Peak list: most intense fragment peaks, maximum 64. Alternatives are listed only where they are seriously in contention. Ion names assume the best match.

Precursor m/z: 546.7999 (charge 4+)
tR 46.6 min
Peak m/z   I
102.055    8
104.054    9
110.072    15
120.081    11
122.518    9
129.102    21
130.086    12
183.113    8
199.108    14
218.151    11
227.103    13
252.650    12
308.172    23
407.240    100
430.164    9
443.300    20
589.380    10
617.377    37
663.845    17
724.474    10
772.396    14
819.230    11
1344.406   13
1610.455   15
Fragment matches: 102.055 (immonium E), 110.072 (immonium H), 129.102 (y_1-H2O), 130.086 (y_1-NH3), 199.108 (int(EP-CO)), 218.151 (y_2), 227.103 (int(EP)), 252.650 (b_5++), 308.172 (b_3), 407.240 (b_4), 589.380 (a_6), 617.377 (b_6), 772.396 (y_7)
Best candidate: HGLVPIIEPEVDIHSSDKAK
Confidence: good, 90%
Elemental formula: C97H158N26O31
Monoisotopic mass: 2183.1586 Da
Precursor mass error: +5.4 ppm
Share of listed intensity explained: 69%
Cleavages seen: 6 of 19
Protein: Fructose-bisphosphate aldolase class 1 (fda, A0AA87NQC8)
Protein positions: 169-188
Residues whose order the peaks leave open: H1-L3, I7-I13, H14-K18, A19-K20

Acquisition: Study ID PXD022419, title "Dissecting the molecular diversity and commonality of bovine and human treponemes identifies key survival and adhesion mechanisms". The sample: material: cell pellet. Digestion: trypsin. The instrument in this experiment was Q Exactive.